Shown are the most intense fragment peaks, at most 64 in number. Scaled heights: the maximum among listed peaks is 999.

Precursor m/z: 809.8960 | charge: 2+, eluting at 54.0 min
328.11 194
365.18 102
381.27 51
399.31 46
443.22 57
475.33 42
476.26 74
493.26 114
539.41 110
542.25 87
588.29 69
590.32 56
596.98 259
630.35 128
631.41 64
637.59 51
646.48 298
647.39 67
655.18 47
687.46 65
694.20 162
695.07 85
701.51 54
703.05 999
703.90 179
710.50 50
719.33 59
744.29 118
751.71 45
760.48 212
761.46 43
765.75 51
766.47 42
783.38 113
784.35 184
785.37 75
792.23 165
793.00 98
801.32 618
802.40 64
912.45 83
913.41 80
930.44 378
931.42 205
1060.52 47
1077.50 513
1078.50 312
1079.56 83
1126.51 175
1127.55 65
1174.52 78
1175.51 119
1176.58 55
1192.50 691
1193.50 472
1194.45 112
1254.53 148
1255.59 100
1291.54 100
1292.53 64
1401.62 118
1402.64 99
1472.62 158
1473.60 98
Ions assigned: 328.11 b3; 365.18 y3; 399.31 a4; 475.33 y4-H2O; 476.26 y4-NH3; 493.26 y4; 539.41 y9^2+; 542.25 b5; 596.98 y10^2+; 630.35 y5; 631.41 y5 iso1; 646.48 y11^2+; 703.05 y12^2+; 744.29 y6; 760.48 y13^2+; 783.38 y7-H2O; 784.35 y7-NH3; 785.37 y7-NH3 iso1; 912.45 y8-H2O; 930.44 y8; 931.42 y8 iso1; 1060.52 y9-NH3; 1077.50 y9; 1078.50 y9 iso1; 1126.51 b10; 1127.55 b10 iso1; 1174.52 y10-H2O; 1175.51 y10-NH3; 1176.58 y10-NH3 iso1; 1192.50 y10; 1193.50 y10 iso1; 1254.53 b11; 1255.59 b11 iso1; 1291.54 y11; 1292.53 y11 iso1; 1401.62 b12; 1402.64 b12 iso1; 1472.62 b13; 1473.60 b13 iso1
Sequence: VDLVDFEGNHQFAK (very strong, 99%)
Modifications: none; Theoretical neutral mass: 1617.7787 Da; Explained intensity: 75%; Bond coverage: 12 of 13; Observed mass: 1617.777 Da; Residues whose order the peaks leave open: E7-G8

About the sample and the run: The digest was prepared with trypsin. Instrument used: LTQ Orbitrap Velos. Fragmentation used: CID. Low-resolution MS/MS; allow 0.5 m/z on fragment masses.